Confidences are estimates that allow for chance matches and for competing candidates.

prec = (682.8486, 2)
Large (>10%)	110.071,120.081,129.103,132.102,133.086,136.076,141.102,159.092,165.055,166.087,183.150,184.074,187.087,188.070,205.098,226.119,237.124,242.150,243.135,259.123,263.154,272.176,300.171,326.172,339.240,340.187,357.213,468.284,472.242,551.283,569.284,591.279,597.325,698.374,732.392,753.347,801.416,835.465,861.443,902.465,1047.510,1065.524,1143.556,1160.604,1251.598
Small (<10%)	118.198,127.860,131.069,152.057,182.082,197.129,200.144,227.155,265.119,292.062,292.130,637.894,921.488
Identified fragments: 205.10 y1+; 591.28 y4+; 801.42 y6+; 902.47 y7+; 1065.52 y8+; 1251.60 y9+; 300.17 b2+; 1160.60 b9+; 187.09 y1-H2O+; 1047.51 y8-H2O+; 272.18 a2+; 339.24 internal PIK; 468.28 internal PIKE; 597.33 internal PIKEE; 136.08 imm(Y); 159.09 imm(W)
Assignment: IWYTPIKEEW (very high, 99%)
PTMs: none
Intensity explained: 43%
Backbone bonds with an ion: 6 of 9
Neutral mass: 1363.683 Da
Order not fixed by the main ion series: P5-I6, K7-E9

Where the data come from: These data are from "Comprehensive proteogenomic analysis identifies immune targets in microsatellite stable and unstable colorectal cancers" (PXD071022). The sample originates from Homo sapiens. Experimental condition: material: primary tumor tissue (large intestine); clinical group: colorectal adenocarcinoma; extract: HLA class I peptides (W6/32 immunoprecipitation). These peptides were analyzed without prior protease digestion. Instrument: Orbitrap Ascend.